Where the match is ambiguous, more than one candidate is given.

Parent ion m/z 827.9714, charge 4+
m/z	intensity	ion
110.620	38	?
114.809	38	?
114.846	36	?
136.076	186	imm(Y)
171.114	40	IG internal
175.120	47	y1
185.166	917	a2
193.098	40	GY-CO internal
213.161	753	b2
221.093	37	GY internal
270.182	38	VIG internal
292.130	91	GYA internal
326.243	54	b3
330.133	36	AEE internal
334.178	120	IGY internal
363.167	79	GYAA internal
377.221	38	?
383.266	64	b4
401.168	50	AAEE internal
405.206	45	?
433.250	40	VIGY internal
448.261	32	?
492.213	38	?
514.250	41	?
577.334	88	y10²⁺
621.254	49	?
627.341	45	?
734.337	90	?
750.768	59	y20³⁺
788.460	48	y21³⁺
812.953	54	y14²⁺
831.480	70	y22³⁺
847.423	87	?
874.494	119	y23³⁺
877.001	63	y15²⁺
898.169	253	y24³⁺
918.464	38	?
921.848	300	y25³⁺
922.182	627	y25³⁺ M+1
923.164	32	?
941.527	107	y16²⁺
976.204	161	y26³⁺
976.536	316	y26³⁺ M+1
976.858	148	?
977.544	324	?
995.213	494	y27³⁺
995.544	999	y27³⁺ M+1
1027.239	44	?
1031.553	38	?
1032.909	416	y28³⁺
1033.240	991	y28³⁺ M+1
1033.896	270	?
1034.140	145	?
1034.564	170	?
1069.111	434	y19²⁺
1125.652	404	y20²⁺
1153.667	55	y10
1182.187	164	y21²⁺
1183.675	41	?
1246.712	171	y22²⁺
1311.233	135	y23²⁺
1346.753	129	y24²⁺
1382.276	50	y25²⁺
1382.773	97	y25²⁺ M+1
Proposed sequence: IVIGYAAEEILALAEKEKVDLIIMGTHGRR (prob. 0.99)
Mods: none
Theoretical neutral mass: 3307.8326 Da
Precursor error: +7.2 ppm
Bond coverage: 15 of 29
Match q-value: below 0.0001
Source protein: Universal stress protein (DVU_1030, Q72D99)
Species: Nitratidesulfovibrio vulgaris
Precursor neutral mass: 3307.856 Da

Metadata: The study's record names Nitratidesulfovibrio vulgaris str. Hildenborough and Methanococcus maripaludis S2. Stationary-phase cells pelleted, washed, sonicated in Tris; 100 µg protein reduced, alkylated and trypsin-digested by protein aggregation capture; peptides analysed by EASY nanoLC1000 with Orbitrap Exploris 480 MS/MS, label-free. Conditions of this sample: material: whole cells; medium: CCMA medium, anaerobic, 37 °C; time: stationary phase. The peptides come from proteins digested with trypsin. The mass spectrometer used was Orbitrap Exploris 480, with HCD as the fragmentation method.